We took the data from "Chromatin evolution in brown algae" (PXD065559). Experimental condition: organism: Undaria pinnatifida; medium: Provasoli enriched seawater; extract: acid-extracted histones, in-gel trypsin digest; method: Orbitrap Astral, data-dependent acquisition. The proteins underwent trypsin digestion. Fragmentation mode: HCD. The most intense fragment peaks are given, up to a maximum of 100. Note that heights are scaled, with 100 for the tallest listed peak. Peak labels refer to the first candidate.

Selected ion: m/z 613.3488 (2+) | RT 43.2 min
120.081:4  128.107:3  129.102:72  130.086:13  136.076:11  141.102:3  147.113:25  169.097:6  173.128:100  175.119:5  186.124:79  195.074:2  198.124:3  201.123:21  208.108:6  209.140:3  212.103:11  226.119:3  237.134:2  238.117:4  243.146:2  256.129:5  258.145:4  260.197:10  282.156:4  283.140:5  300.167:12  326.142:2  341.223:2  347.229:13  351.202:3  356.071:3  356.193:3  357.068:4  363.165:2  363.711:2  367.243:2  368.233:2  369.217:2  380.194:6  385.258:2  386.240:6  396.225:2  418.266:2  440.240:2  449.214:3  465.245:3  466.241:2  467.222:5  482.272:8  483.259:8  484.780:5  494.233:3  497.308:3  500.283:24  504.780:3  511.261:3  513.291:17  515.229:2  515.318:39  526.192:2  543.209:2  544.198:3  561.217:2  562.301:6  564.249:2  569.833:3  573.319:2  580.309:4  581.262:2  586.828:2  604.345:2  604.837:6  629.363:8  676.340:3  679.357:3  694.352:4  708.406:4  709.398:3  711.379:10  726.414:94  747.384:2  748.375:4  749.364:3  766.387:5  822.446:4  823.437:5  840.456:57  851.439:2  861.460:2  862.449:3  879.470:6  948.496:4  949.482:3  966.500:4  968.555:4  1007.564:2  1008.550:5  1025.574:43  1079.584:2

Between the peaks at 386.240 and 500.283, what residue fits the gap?
The spacing comes out at 114.043. That corresponds to asparagine (N), residue mass 114.043.

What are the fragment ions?
129.102: y1-H2O
130.086: y1-NH3
141.102: int(PA-CO)
147.113: y1
169.097: int(PA)
173.128: a2
186.124: int(GK)
201.123: b2
212.103: int(NP)
238.117: int(PAS-H2O)
243.146: int(KN)
256.129: int(PAS)
258.145: b3
260.197: y2
283.140: int(NPA)
300.167: int(GKN)
347.229: y3
356.193: b7(2+)
363.711: y7(2+)
368.233: b4-H2O
369.217: b4-NH3
380.194: int(PNPA)
386.240: b4
418.266: y4
440.240: b9(2+)
467.222: int(PNPAS)
482.272: b5-H2O
483.259: b5-NH3
484.780: y9(2+)
497.308: y5-H2O
500.283: b5
504.780: y10-NH3(2+)
513.291: y10(2+)
515.318: y5
569.833: y11(2+)
580.309: b6-NH3
604.345: p-H2O(2+)
604.837: p-NH3(2+)
629.363: y6
694.352: b7-NH3
708.406: y7-H2O
711.379: b7
726.414: y7
822.446: y8-H2O
823.437: y8-NH3
840.456: y8
861.460: b9-H2O
862.449: b9-NH3
879.470: b9
948.496: b10-H2O
949.482: b10-NH3
966.500: b10
968.555: y9
1007.564: y10-H2O
1008.550: y10-NH3
1025.574: y10
1079.584: b11

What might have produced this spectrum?
* SIGKNPNPASIK	very strong, 99%